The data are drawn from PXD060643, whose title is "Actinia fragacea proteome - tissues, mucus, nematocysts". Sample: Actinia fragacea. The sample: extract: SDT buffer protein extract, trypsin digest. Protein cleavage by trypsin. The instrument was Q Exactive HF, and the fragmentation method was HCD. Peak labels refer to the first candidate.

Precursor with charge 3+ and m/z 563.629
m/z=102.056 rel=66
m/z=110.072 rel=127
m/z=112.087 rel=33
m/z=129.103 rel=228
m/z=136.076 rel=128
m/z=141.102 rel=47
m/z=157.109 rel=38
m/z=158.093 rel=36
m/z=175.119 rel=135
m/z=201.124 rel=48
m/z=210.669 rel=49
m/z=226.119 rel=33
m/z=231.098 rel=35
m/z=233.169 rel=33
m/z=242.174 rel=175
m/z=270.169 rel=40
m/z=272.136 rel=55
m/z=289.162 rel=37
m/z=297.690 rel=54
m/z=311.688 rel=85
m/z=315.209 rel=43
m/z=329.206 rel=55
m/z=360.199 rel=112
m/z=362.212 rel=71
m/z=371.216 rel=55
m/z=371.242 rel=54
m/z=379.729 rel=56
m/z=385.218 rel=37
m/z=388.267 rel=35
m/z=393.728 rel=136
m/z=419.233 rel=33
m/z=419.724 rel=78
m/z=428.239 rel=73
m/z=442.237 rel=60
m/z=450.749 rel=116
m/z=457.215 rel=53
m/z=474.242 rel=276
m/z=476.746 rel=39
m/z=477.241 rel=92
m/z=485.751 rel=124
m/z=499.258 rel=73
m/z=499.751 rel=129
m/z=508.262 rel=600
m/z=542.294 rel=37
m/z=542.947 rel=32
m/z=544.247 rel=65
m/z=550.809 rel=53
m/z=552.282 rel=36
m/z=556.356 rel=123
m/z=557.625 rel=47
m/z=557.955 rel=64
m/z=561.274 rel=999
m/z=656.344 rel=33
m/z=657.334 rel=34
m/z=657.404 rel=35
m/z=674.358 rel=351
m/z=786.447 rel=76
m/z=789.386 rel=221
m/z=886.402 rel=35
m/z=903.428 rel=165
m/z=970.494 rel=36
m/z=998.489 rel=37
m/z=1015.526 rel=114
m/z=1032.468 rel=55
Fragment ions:
| m/z | ion |
|---|---|
| 175.119 | y1+ +R |
| 289.162 | y2+ +N |
| 360.199 | y3+ +A |
| 474.242 | y4+ +N |
| 561.274 | y5+ +S |
| 674.358 | y6+ +L |
| 789.386 | y7+ +D |
| 903.428 | y8+ +N |
| 1032.468 | y9+ +E |
| 371.242 | b3+ +RLT |
| 556.356 | b4+ +K[Carbamidomethyl] |
| 657.404 | b5+ +T |
| 329.206 | b5++ |
| 786.447 | b6+ +E |
| 393.728 | b6++ |
| 450.749 | b7++ +N |
| 1015.526 | b8+ +D |
| 508.262 | b8++ |
| 157.109 | y1-H2O+ |
| 158.093 | y1-NH3+ |
| 272.136 | y2-NH3+ |
| 457.215 | y4-NH3+ |
| 544.247 | y5-NH3+ |
| 656.344 | y6-H2O+ |
| 657.334 | y6-NH3+ |
| 886.402 | y8-NH3+ |
| 270.169 | b4-NH3++ |
| 385.218 | b6-NH3++ |
| 442.237 | b7-NH3++ |
| 998.489 | b8-NH3+ |
| 499.258 | b8-H2O++ |
| 499.751 | b8-NH3++ |
| 557.625 | p-H2O+++ |
| 557.955 | p-NH3+++ |
| 201.124 | internal LS |
| 231.098 | internal TE |
| 102.056 | immonium E |
| 112.087 | immonium R-NH3 |
Peptide: RLTK[Carbamidomethyl]TENDLSNANR - 0.90
PTMs: carbamidomethylation on K4
Molecular formula: C67H117N25O26
Theoretical neutral mass: 1687.8602 Da
Matched intensity: 72%
Bonds covered: 11 of 13
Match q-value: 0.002
From protein: Major antigen-like (LOC116302485, A0A6P8ILG1)
Neutral mass: 1687.865 Da
Order not shown by the fragments: R1-T3